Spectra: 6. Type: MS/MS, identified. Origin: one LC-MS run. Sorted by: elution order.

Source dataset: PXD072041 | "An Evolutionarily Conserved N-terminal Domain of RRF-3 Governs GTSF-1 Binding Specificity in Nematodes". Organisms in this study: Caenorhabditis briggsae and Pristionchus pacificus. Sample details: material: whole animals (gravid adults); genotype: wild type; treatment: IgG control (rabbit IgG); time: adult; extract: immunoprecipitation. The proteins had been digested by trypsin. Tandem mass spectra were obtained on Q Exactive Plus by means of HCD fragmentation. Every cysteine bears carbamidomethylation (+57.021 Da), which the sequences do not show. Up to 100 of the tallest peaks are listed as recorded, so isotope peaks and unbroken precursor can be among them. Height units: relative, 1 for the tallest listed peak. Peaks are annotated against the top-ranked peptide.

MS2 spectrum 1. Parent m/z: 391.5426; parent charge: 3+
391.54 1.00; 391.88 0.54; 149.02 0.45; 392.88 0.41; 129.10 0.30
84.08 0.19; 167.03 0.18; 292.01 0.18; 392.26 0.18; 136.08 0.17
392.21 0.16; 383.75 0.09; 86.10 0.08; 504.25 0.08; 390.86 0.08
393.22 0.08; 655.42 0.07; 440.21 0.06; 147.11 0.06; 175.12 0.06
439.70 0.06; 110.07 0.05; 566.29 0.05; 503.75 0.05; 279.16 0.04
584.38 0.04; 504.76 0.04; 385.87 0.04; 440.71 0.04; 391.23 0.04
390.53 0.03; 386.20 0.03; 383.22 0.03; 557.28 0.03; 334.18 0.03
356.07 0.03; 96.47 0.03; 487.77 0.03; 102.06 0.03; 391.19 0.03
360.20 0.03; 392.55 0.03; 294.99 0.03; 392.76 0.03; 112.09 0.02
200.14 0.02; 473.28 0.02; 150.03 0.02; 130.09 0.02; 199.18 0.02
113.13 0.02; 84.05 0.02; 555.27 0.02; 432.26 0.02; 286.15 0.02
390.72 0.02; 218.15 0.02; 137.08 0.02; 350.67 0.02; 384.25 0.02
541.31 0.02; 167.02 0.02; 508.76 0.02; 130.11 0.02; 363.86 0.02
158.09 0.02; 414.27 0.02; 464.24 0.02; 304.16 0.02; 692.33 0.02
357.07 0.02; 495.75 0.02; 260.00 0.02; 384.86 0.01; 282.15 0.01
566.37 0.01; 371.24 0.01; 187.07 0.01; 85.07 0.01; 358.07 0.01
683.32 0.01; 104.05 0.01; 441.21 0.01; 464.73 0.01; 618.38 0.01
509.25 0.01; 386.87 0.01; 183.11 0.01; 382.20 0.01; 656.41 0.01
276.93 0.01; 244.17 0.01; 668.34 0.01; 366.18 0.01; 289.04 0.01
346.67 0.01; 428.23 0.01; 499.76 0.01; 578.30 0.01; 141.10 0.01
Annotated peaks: [(175.12, "y1 +R"), (360.20, "y3 +NA"), (473.28, "y4 +L"), (366.18, "y6^2 +EE"), (508.76, "y8^2 +RE"), (286.15, "b4^2"), (350.67, "b5^2 +E"), (464.24, "b7^2 +LN"), (499.76, "b8^2 +A"), (158.09, "y1-NH3"), (683.32, "b5-NH3"), (385.87, "precursor-NH3^3"), (391.54, "precursor^3"), (84.05, "imm. E-H2O"), (86.10, "imm. L/I"), (102.06, "imm. E"), (112.09, "imm. R-NH3"), (386.20, "precursor-NH3^3 M+1"), (391.88, "precursor^3 M+1"), (392.21, "precursor^3 M+2"), (392.55, "precursor^3 M+3")]
Best hit: RREEELNAR (0.90)
Modified residues: none
Molecular formula: C46H81N19O17
Precursor mass error: +0.2 ppm
Probable second peptide in the scan: KAVAPVAK, 2+, precursor 392.26. Ions: y1 147.11, b2 200.14, y2 218.15, y4 414.27, b6 566.37, y6 584.38, y7 655.42

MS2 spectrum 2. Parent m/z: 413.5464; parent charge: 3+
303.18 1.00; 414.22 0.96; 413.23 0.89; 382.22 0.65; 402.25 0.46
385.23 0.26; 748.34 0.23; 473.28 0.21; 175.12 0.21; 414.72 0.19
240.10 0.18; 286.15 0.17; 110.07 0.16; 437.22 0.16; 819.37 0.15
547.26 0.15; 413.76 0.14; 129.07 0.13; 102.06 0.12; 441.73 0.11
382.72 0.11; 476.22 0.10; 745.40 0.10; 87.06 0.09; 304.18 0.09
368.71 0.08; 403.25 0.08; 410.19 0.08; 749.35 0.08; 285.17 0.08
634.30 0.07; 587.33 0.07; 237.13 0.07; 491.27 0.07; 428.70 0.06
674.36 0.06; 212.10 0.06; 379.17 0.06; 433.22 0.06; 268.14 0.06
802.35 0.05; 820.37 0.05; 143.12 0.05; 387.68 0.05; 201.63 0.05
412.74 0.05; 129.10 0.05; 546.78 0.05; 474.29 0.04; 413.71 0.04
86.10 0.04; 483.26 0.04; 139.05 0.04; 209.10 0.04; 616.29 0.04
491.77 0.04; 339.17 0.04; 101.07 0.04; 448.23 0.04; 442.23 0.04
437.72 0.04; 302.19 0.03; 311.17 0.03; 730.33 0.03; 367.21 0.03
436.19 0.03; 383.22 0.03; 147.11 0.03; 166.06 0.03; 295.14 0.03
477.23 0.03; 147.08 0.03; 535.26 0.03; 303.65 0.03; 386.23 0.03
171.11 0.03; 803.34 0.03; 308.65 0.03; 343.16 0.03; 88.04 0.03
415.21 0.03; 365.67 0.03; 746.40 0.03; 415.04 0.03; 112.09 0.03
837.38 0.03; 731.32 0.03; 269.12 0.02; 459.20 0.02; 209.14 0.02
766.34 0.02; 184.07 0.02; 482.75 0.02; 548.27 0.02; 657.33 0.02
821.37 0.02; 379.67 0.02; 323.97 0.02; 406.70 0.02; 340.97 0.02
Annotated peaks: [(175.12, "y1 +R"), (303.18, "y2 +Q"), (402.25, "y3 +V"), (201.63, "y3^2"), (473.28, "y4 +A"), (587.33, "y5 +N"), (674.36, "y6 +S"), (745.40, "y7 +A"), (441.73, "y8^2 +H"), (491.27, "y9^2 +V"), (766.34, "b7"), (837.38, "b8 +A"), (285.17, "y2-H2O"), (286.15, "y2-NH3"), (657.33, "y6-NH3"), (433.22, "y8-NH3^2"), (482.75, "y9-NH3^2"), (546.78, "y10-NH3^2"), (240.10, "b2-H2O"), (339.17, "b3-H2O"), (476.22, "b4-H2O"), (547.26, "b5-H2O"), (634.30, "b6-H2O"), (748.34, "b7-H2O"), (819.37, "b8-H2O"), (410.19, "b8-H2O^2"), (102.06, "a1"), (143.12, "internal AV-CO"), (171.11, "internal AV"), (209.10, "internal HA"), (209.14, "internal VH-CO"), (237.13, "internal VH"), (87.06, "imm. N"), (101.07, "imm. Q"), (110.07, "imm. H"), (112.09, "imm. R-NH3"), (304.18, "y2 M+1"), (403.25, "y3 M+1"), (442.23, "y8^2 M+1"), (474.29, "y4 M+1"), (477.23, "b4-H2O M+1"), (491.77, "y9^2 M+1"), (548.27, "b5-H2O M+1"), (746.40, "y7 M+1"), (749.35, "b7-H2O M+1"), (820.37, "b8-H2O M+1"), (821.37, "b8-H2O M+2")]
Best hit: EQVHASNAVQR (0.99)
Modified residues: none
Molecular formula: C50H83N19O18
Precursor mass error: +0.8 ppm

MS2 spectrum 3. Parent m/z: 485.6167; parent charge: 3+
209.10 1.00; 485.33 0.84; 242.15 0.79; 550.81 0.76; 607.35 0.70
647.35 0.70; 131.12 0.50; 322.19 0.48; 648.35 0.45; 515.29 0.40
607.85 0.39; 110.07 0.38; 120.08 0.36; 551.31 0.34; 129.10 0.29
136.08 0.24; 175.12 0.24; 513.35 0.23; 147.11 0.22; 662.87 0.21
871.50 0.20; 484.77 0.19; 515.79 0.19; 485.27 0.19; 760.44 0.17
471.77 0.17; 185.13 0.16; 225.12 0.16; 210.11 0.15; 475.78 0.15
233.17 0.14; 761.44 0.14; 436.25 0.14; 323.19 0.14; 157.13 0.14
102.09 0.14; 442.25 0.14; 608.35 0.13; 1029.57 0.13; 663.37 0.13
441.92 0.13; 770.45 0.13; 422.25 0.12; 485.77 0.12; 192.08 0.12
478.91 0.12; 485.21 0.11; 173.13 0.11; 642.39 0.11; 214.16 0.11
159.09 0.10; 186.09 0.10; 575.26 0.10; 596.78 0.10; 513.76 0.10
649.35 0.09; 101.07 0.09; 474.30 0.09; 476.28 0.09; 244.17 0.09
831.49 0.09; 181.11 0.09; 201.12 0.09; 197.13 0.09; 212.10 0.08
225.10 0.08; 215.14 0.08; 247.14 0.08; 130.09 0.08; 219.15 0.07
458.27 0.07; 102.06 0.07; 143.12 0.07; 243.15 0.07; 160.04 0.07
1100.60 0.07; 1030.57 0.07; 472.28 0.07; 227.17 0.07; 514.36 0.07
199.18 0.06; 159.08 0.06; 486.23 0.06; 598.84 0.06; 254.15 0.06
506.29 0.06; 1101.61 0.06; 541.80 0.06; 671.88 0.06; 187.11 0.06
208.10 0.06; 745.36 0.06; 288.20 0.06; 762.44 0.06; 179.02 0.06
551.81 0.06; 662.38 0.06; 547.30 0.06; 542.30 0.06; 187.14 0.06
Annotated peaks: [(175.12, "y1 +R"), (513.35, "y4 +PLK"), (642.39, "y5 +E"), (770.45, "y6 +Q"), (871.50, "y7 +T"), (436.25, "y7^2"), (471.77, "y8^2 +A"), (1029.57, "y9 +S"), (515.29, "y9^2"), (1100.60, "y10 +A"), (550.81, "y10^2"), (607.35, "y11^2 +I"), (242.15, "b2 +LQ"), (506.29, "y9-H2O^2"), (541.80, "y10-H2O^2"), (662.87, "y12-NH3^2"), (225.12, "b2-NH3"), (214.16, "a2"), (101.07, "imm. Q"), (102.06, "imm. E"), (243.15, "b2 M+1"), (472.28, "y8^2 M+1"), (514.36, "y4 M+1"), (515.79, "y9^2 M+1"), (542.30, "y10-H2O^2 M+1"), (551.31, "y10^2 M+1"), (551.81, "y10^2 M+2"), (607.85, "y11^2 M+1"), (608.35, "y11^2 M+2"), (663.37, "y12-NH3^2 M+1"), (1030.57, "y9 M+1"), (1101.61, "y10 M+1")]
Best hit: LQIASATQEPLKR (0.99)
Modified residues: none
Molecular formula: C63H111N19O20
Precursor mass error: +2.1 ppm

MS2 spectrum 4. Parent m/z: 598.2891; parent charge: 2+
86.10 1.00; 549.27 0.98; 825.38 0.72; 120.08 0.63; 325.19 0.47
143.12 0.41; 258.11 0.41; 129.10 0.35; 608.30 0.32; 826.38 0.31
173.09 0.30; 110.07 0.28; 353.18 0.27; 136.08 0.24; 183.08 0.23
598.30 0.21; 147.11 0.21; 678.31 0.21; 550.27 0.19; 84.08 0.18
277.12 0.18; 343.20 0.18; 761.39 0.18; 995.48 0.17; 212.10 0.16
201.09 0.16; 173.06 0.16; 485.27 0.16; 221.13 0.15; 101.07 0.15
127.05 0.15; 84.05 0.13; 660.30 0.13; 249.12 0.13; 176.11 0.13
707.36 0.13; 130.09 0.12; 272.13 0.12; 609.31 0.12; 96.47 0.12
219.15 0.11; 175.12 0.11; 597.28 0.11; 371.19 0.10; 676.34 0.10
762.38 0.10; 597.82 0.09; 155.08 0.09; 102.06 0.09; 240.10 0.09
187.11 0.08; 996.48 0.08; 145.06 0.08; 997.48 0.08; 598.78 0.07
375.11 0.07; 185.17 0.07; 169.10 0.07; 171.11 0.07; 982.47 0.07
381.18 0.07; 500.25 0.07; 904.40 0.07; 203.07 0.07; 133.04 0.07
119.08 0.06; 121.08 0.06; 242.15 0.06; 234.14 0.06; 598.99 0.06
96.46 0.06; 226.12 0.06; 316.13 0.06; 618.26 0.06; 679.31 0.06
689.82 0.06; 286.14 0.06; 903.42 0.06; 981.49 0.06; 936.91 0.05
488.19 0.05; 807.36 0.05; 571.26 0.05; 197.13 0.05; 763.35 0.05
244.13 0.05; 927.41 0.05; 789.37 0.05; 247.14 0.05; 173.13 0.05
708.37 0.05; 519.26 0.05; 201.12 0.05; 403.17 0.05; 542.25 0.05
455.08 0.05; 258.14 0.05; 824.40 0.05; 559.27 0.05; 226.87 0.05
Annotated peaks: [(147.11, "y1 +K"), (234.14, "y2 +S"), (381.18, "y3 +M[Oxidation]"), (549.27, "y5 +PA"), (678.31, "y6 +E"), (825.38, "y7 +F"), (995.48, "y9 +GI"), (201.09, "b2 +EA"), (258.11, "b3 +G"), (371.19, "b4 +I"), (129.10, "y1-H2O"), (130.09, "y1-NH3"), (485.27, "y5-CH4SO"), (660.30, "y6-H2O"), (183.08, "b2-H2O"), (240.10, "b3-H2O"), (353.18, "b4-H2O"), (500.25, "b5-H2O"), (102.06, "a1"), (173.09, "a2"), (343.20, "a4"), (143.12, "internal GI-CO"), (169.10, "internal PA"), (171.11, "internal GI"), (242.15, "internal AGI"), (249.12, "internal FE-CO"), (277.12, "internal FE"), (316.13, "internal PAM[Oxidation]"), (403.17, "internal PAM[Oxidation]S"), (84.05, "imm. E-H2O"), (84.08, "imm. K-NH3"), (86.10, "imm. L/I"), (120.08, "imm. F"), (121.08, "imm. F M+1"), (550.27, "y5 M+1"), (679.31, "y6 M+1"), (826.38, "y7 M+1"), (996.48, "y9 M+1"), (997.48, "y9 M+2")]
Best hit: EAGIFEPAM[Oxidation]SK (0.99)
Modified residues: oxidation on M9
Molecular formula: C52H82N12O18S
Precursor mass error: +3.8 ppm

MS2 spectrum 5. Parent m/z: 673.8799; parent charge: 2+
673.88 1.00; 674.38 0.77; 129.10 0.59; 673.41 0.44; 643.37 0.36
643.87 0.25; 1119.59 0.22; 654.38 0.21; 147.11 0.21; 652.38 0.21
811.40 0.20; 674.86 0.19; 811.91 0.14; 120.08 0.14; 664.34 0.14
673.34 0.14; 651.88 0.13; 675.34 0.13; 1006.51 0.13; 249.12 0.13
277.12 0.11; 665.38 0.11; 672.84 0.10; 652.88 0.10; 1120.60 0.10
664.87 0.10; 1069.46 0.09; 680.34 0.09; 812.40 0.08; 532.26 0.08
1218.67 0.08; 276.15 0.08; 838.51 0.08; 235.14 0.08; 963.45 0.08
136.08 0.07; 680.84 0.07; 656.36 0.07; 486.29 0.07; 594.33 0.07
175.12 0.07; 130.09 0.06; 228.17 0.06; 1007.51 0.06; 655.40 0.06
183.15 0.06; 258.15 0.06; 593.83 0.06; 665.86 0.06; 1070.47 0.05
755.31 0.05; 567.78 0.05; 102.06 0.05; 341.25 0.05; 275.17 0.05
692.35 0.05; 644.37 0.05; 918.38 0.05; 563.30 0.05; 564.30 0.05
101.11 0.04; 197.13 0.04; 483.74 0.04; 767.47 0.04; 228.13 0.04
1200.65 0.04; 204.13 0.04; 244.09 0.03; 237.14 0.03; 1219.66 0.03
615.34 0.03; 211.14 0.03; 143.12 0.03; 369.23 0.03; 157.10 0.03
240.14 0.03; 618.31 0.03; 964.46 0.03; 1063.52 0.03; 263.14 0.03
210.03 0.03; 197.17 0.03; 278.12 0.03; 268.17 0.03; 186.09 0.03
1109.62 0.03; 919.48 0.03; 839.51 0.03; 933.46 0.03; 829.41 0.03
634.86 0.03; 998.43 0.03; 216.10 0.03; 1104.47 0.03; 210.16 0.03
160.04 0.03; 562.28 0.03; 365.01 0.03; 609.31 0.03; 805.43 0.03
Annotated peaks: [(147.11, "y1 +K"), (276.15, "y2 +E"), (563.30, "y5 +SSL"), (692.35, "y6 +E"), (805.43, "y7 +L"), (919.48, "y8 +N"), (1006.51, "y9 +S"), (1119.59, "y10 +I"), (1218.67, "y11 +V"), (228.17, "b2 +KV"), (341.25, "b3 +I"), (1200.65, "b11"), (129.10, "y1-H2O"), (130.09, "y1-NH3"), (258.15, "y2-H2O"), (210.16, "b2-H2O"), (211.14, "b2-NH3"), (101.11, "a1"), (664.87, "precursor-H2O^2"), (665.38, "precursor-NH3^2"), (673.88, "precursor^2"), (102.06, "imm. E"), (674.38, "precursor^2 M+1"), (1007.51, "y9 M+1"), (1120.60, "y10 M+1"), (1219.66, "y11 M+1")]
Best hit: KVISNLESSLEK (0.99)
Modified residues: none
Molecular formula: C58H103N15O21
Precursor mass error: -0.0 ppm

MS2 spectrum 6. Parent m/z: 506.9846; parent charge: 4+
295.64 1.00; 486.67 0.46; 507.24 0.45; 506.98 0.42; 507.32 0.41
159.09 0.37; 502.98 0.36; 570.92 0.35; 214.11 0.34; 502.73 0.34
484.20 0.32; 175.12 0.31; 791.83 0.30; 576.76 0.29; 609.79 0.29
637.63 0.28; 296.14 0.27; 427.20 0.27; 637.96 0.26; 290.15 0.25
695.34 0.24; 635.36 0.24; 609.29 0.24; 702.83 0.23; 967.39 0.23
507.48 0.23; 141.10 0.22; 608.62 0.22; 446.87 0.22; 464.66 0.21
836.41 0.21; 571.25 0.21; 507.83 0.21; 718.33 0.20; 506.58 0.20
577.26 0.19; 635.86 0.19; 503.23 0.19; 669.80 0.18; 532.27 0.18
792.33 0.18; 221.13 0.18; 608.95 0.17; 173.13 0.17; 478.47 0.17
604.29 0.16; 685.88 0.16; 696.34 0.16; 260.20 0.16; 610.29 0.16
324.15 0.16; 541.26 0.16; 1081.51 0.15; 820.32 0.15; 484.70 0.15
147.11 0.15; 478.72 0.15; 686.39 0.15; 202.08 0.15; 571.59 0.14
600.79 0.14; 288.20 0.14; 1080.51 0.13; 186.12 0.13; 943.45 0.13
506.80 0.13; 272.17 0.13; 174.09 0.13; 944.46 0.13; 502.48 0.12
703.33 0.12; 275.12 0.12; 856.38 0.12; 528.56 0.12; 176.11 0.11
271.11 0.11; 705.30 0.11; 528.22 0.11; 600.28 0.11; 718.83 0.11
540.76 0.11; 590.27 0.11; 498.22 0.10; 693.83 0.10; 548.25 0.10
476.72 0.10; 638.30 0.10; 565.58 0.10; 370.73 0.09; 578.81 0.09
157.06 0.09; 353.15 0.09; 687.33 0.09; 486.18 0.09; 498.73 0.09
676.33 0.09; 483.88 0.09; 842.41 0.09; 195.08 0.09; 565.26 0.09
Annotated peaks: [(175.12, "y1 +R"), (290.15, "y2 +D"), (427.20, "y3 +H"), (214.11, "y3^2"), (590.27, "y4 +Y"), (295.64, "y4^2"), (705.30, "y5 +D"), (353.15, "y5^2"), (820.32, "y6 +D"), (967.39, "y7 +F"), (484.20, "y7^2"), (548.25, "y8^2 +K"), (576.76, "y9^2 +G"), (669.80, "y10^2 +W"), (446.87, "y10^3"), (791.83, "y12^2 +DE"), (528.22, "y12^3"), (570.92, "y13^3 +K"), (608.62, "y14^3 +L"), (637.63, "y15^3 +S"), (478.47, "y15^4"), (202.08, "b2 +NS"), (687.33, "b6"), (718.33, "b12^2"), (541.26, "b5-NH3"), (856.38, "b7-NH3"), (174.09, "a2"), (502.48, "precursor-H2O^4"), (502.73, "precursor-NH3^4"), (506.98, "precursor^4"), (186.12, "internal GK"), (159.09, "imm. W"), (296.14, "y4^2 M+1"), (478.72, "y15^4 M+1"), (502.98, "precursor-NH3^4 M+1"), (503.23, "precursor-NH3^4 M+2"), (507.24, "precursor^4 M+1"), (528.56, "y12^3 M+1"), (571.25, "y13^3 M+1"), (571.59, "y13^3 M+2"), (577.26, "y9^2 M+1"), (608.95, "y14^3 M+1"), (609.29, "y14^3 M+2"), (637.96, "y15^3 M+1"), (638.30, "y15^3 M+2"), (718.83, "b12^2 M+1"), (792.33, "y12^2 M+1")]
Best hit: NSLKDEWGKFDDYHDR (0.99)
Modified residues: none
Molecular formula: C89H125N25O30
Precursor mass error: +3.4 ppm